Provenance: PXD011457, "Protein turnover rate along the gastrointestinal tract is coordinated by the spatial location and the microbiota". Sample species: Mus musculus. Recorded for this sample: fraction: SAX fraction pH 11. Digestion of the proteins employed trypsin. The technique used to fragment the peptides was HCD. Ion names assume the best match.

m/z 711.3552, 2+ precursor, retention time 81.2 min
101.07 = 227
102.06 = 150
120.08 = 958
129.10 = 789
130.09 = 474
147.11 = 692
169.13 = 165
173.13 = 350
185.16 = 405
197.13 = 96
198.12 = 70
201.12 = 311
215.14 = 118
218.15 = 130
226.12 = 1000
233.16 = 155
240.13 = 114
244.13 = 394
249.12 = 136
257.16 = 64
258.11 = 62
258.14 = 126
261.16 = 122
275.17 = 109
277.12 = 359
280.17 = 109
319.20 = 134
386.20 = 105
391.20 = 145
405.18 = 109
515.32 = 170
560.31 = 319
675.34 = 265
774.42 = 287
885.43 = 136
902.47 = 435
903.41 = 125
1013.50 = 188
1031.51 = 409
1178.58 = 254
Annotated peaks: {"y1 +K": 147.11, "y2 +Q": 275.17, "y4 +RE": 560.31, "y5 +D": 675.34, "y6 +V": 774.42, "y7 +Q": 902.47, "y8 +E": 1031.51, "y9 +F": 1178.58, "b2 +(carb)-SL": 244.13, "b3 +F": 391.20, "y1-H2O": 129.10, "y1-NH3": 130.09, "y2-H2O": 257.16, "y2-NH3": 258.14, "y3-H2O": 386.20, "y8-H2O": 1013.50, "b2-H2O": 226.12, "int LF-CO": 233.16, "int FE-CO": 249.12, "int EQ": 258.11, "int LF": 261.16, "int FE": 277.12, "int FEQ": 405.18, "imm Q": 101.07, "imm E": 102.06, "imm F": 120.08}
Interpretation: (carb)-SLFEQVDREQK
Match confidence: 0.90
PTMs: carbamylation on the N-terminus | Theoretical neutral mass: 1420.6947 Da | Bonds covered: 8 of 10 | Protein match: Dehydrogenase/reductase SDR family member 1 (Dhrs1, Q99L04) | Measured neutral mass: 1420.696 Da